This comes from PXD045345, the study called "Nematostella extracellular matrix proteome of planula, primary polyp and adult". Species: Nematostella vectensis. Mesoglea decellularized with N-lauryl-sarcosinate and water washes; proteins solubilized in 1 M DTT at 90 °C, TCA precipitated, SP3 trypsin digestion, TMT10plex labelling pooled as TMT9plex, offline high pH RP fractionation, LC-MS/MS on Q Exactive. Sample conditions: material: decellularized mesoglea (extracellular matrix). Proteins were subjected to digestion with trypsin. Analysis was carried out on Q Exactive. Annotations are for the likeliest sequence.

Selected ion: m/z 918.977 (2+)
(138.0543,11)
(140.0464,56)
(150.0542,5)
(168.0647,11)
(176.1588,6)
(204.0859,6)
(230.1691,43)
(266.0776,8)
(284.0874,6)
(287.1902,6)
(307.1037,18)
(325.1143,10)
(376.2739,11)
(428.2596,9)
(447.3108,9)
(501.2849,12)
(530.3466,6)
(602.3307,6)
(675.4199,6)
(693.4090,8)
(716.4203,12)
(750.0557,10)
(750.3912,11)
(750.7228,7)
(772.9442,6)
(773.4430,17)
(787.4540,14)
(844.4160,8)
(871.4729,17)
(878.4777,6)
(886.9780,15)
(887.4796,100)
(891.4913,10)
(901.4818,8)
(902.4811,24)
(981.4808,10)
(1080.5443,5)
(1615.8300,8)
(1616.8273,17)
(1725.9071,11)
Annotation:
376.2739: y1
447.3108: y2
844.4160: b5
981.4808: b6
1080.5443: b7
530.3466: y3-64
693.4090: y4-64
886.9780: prec-64(2+)
230.1691: whole tag
Likeliest peptide: (ac)-ADK(tmt)EEHVYM(ox)AK(tmt) [fairly confident]
Mods: acetylation on the N-terminus, a TMT 6/10/11-plex tag on K3, oxidation on M9 and a TMT 6/10/11-plex tag on K11 | Elemental formula: C75[13C]8H131N17[15N]2O25S | Monoisotopic mass: 1835.9493 Da | Matched intensity: 20% | Backbone bonds with an ion: 5 of 10 | Protein: 14-3-3 domain-containing protein (NEMVEDRAFT_v1g104509, A7S4S2) | Location: 2-12 | Observed mass: 1835.939 Da